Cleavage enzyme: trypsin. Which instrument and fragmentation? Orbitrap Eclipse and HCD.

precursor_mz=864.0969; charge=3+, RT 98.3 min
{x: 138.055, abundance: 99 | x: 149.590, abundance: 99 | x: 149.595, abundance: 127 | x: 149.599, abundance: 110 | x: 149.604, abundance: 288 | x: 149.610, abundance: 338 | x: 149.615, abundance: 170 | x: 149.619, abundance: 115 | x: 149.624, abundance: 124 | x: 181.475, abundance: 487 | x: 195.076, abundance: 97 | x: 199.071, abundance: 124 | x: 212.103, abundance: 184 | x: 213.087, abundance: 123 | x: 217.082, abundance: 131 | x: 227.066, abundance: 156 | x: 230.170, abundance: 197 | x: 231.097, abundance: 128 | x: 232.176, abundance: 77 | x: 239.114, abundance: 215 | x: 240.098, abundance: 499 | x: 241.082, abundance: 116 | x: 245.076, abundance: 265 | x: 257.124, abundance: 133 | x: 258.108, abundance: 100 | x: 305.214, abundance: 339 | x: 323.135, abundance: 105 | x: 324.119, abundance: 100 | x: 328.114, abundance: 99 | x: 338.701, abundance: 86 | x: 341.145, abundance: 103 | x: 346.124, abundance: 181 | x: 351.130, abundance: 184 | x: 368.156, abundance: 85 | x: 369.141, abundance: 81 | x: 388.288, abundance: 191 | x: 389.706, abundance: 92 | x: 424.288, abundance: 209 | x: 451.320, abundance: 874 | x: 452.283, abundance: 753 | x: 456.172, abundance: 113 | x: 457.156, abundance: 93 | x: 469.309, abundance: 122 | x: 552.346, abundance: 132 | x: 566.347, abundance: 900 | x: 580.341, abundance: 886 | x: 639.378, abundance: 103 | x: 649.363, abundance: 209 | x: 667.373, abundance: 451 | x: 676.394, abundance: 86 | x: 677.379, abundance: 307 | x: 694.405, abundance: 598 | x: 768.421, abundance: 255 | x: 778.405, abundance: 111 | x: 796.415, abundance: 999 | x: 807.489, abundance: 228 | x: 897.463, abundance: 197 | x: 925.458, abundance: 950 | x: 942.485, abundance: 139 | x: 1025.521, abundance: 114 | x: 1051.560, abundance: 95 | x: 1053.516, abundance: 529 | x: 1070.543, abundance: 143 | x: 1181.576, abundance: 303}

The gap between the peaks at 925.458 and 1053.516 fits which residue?
The gap comes to 128.058. The residue that fits is glutamine (Q), residue mass 128.059.

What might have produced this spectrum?
[TMTpro]-FQSEEQQQTEDELQDK[TMTpro], probability 0.99

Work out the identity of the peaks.
199.07 (SE-18 internal), 213.09 (TE-18 internal), 217.08 (SE internal), 227.07 (ED-18 internal), 231.10 (TE internal), 240.10 (EQ-18 internal), 245.08 (ED internal), 257.12 (QQ internal), 258.11 (EQ internal), 305.21 (tag ion), 328.11 (SEE-18 internal), 338.70 (y3-18^2+), 346.12 (SEE internal), 424.29 (a1), 451.32 (y1), 452.28 (b1), 552.35 (a2), 566.35 (y2), 580.34 (b2), 639.38 (a3), 649.36 (b3-18), 667.37 (b3), 676.39 (y3-18), 677.38 (y3-17), 694.41 (y3), 768.42 (a4), 778.41 (b4-18), 796.42 (b4), 807.49 (y4), 897.46 (a5), 925.46 (b5), 1025.52 (a6), 1051.56 (y6), 1053.52 (b6), 1181.58 (b7)

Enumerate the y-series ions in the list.
y1, y2, y3, y4 and y6.